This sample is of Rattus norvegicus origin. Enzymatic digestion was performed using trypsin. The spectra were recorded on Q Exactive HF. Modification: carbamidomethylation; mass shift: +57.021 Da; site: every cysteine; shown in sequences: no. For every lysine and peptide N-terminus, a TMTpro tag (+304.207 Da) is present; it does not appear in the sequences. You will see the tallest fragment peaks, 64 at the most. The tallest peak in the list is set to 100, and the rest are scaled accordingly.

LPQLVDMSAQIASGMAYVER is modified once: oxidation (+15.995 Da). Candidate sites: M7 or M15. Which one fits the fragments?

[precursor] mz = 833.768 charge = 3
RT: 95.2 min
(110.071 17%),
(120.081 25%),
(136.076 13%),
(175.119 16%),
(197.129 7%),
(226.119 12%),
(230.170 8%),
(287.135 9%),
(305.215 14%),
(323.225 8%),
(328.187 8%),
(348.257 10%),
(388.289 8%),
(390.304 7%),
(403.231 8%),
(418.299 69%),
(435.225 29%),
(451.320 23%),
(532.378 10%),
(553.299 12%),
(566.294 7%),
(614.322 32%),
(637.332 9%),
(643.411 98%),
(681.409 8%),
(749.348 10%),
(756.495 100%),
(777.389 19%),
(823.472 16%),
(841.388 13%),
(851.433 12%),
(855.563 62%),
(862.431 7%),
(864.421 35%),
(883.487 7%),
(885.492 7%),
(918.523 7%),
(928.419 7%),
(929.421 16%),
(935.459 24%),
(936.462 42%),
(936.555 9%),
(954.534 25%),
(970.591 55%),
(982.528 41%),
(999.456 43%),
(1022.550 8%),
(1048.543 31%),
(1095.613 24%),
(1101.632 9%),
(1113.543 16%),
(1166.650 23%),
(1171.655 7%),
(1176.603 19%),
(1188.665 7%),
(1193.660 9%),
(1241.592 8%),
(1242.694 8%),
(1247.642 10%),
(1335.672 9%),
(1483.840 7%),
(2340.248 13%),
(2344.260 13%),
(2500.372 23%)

So it is M15: LPQLVDMSAQIASGM[+15.9949]AYVER. The modification must be on M15, not on M7, to fit y7 at 841.388, y9 at 999.456 and b7 at 1101.632.

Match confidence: 99%
Peaks accounted for: 175.12 = y1; 403.23 = y3; 566.29 = y4; 637.33 = y5; 841.39 = y7; 928.42 = y8; 999.46 = y9; 418.30 = b1; 643.41 = b3; 756.50 = b4; 855.56 = b5; 970.59 = b6; 1101.63 = b7; 1188.67 = b8; 287.14 = y2-NH3; 777.39 = y7-CH4SO; 864.42 = y8-CH4SO; 935.46 = y9-CH4SO; 1048.54 = y10-CH4SO; 1176.60 = y11-CH4SO; 1247.64 = y12-CH4SO; 390.30 = a1; 226.12 = int. PQ; 328.19 = int. LVD; 553.30 = int. PQLVD; 136.08 = imm. Y; 305.22 = tag ion